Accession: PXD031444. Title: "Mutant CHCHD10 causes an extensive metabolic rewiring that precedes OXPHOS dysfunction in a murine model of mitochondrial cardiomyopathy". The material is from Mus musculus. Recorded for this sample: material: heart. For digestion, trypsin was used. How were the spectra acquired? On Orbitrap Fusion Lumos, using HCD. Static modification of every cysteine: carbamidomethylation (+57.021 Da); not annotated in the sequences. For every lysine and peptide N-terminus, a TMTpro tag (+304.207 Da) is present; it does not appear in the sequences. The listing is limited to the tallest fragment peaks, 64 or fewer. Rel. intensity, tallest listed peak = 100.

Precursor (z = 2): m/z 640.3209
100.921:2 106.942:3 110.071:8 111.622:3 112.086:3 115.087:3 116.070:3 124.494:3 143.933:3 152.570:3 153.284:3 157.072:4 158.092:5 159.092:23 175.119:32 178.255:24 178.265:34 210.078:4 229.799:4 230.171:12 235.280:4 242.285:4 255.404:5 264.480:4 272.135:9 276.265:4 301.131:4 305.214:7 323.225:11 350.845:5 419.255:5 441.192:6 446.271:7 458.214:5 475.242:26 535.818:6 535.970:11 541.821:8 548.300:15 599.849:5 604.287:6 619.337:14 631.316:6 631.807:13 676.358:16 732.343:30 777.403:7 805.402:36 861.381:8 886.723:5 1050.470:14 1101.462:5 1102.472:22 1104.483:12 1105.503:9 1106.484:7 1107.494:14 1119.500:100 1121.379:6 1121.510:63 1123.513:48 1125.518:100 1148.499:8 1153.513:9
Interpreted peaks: y1+ +R = 175.119 | y3+ +WN = 475.242 | y4+ +E = 604.287 | y6+ +AG = 732.343 | y7+ +E = 861.381 | b1+ +N = 419.255 | b2+ +E = 548.300 | b3+ +A = 619.337 | b4+ +G = 676.358 | b5+ +E = 805.402 | y1-NH3+ = 158.092 | y2-NH3+ = 272.135 | y3-NH3+ = 458.214 | a5+ = 777.403 | prec-H2O++ = 631.316 | prec-NH3++ = 631.807 | immonium R-NH3 = 112.086 | immonium W = 159.092 | cleaved tag = 305.214
Rank 1: NEAGEWNR (confident, 99%)
Modified residues: only the fixed ones
Formula: C48[13C]7H83N15[15N]2O18
Bonds covered: 6 of 7
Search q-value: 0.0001
Protein match: Voltage-dependent L-type calcium channel subunit beta-2 (Cacnb2, Q8CC27)
Residues: 642-649
Organism: Mus musculus
Residues whose order the peaks leave open: W6-N7